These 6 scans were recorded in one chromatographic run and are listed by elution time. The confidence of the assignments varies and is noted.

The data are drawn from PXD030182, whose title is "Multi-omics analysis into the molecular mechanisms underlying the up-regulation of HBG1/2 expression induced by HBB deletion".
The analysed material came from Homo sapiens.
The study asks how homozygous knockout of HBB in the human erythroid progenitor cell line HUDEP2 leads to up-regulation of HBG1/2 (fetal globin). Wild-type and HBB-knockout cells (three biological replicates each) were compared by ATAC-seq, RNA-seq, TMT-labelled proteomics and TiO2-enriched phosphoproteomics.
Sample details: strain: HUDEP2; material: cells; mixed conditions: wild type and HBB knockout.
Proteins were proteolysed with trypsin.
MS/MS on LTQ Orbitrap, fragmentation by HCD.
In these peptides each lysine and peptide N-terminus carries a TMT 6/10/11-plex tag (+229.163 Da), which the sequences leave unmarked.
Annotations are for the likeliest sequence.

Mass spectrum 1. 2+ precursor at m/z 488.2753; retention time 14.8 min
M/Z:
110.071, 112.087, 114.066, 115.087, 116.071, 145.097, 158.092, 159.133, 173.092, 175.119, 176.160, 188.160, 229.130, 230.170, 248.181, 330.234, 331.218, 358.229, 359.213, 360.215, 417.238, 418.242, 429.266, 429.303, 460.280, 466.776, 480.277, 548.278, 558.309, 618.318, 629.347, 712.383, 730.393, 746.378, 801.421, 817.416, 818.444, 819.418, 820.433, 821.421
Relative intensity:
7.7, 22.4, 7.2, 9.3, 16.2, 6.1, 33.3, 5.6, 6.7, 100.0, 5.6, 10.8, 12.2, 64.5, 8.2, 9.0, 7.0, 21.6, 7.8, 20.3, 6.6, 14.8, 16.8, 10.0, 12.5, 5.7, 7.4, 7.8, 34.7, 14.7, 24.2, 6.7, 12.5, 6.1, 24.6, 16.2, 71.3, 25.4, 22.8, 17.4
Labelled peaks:
- imm(R-NH3), 112.087
- internal AT-CO, 145.097
- y1-NH3, 158.092
- internal AT, 173.092
- y1, 175.119
- y2-NH3, 229.130
- tag ion, 230.170
- a1, 330.234
- b1, 358.229
- y4, 418.242
- b2, 429.266
- b3, 558.309
- y6, 618.318
- b4, 629.347
- b5-H2O, 712.383
- b5, 730.393
Proposed peptides: {"QAEATAR": "80%", "none of these": "20%"}

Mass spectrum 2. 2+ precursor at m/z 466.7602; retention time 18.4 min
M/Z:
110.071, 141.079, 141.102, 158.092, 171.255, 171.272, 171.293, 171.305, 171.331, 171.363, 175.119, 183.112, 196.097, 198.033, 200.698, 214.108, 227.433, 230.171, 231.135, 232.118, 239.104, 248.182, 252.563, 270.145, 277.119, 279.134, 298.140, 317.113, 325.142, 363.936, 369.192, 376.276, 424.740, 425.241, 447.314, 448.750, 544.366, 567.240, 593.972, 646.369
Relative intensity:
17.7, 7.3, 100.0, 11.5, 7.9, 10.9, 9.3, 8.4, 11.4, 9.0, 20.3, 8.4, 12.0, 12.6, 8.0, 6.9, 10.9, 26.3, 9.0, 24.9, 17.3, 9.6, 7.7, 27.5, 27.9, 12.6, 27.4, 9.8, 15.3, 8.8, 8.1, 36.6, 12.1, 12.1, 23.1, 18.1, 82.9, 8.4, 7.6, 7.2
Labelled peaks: no ion series assigned
Proposed peptides: no peptide assigned

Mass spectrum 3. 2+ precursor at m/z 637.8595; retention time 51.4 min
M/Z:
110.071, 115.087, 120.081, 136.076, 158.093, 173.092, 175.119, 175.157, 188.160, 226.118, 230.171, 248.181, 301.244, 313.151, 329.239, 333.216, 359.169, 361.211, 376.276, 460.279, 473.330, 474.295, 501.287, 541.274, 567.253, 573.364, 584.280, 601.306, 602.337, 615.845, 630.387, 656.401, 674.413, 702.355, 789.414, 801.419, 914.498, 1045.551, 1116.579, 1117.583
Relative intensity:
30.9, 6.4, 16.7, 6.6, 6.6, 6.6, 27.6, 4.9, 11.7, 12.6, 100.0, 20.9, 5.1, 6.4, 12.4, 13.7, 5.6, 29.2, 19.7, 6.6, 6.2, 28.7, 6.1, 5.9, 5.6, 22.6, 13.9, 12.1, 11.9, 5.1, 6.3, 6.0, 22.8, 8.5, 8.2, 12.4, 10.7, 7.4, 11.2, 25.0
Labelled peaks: no ion series assigned
Proposed peptides: unassigned

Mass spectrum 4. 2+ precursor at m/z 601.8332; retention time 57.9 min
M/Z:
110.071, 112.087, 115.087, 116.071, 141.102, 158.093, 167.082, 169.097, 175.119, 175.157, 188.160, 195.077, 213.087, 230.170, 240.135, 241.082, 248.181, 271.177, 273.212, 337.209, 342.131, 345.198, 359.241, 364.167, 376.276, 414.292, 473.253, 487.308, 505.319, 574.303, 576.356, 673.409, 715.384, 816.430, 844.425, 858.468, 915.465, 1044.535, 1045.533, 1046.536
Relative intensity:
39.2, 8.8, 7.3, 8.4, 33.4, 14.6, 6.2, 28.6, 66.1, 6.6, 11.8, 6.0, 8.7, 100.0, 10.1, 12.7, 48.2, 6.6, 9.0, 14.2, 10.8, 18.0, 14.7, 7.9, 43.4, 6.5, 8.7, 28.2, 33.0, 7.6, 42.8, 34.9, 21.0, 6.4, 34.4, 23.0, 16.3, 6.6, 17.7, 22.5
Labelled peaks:
- imm(R-NH3), 112.087
- y1-NH3, 158.093
- y1, 175.119
- tag ion, 230.170
- y2-NH3, 271.177
- b1, 345.198
- y3, 359.241
- b2, 473.253
- a3, 574.303
- b4, 715.384
- a5, 816.430
- b5, 844.425
- y7, 858.468
- b6, 915.465
Proposed peptides: {"DQELEALR": "85%", "none of these": "15%"}
Cleavages seen: 6 of 7

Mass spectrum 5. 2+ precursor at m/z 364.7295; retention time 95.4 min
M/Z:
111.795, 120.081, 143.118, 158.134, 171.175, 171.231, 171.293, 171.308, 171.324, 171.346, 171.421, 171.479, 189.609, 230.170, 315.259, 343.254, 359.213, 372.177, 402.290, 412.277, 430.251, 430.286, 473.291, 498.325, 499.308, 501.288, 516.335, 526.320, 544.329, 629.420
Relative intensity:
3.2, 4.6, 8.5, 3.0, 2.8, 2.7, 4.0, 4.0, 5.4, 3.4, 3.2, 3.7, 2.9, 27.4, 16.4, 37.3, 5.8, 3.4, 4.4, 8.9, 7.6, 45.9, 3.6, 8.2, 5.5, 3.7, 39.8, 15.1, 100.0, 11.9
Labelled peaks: no ion series assigned
Proposed peptides: no confident match

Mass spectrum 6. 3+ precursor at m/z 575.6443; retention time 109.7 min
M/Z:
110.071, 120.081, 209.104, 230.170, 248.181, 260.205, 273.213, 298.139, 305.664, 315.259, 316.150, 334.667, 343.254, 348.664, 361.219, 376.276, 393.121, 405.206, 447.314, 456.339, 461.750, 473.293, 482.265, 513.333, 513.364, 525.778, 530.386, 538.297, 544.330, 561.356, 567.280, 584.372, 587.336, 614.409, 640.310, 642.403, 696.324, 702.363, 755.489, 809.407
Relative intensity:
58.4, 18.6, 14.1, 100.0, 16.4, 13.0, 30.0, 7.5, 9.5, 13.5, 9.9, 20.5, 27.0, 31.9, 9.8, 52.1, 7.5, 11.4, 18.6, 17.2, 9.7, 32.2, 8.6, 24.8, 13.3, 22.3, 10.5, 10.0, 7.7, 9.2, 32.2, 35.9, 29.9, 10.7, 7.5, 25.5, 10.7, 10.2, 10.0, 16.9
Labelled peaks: no ion series assigned
Proposed peptides: not identified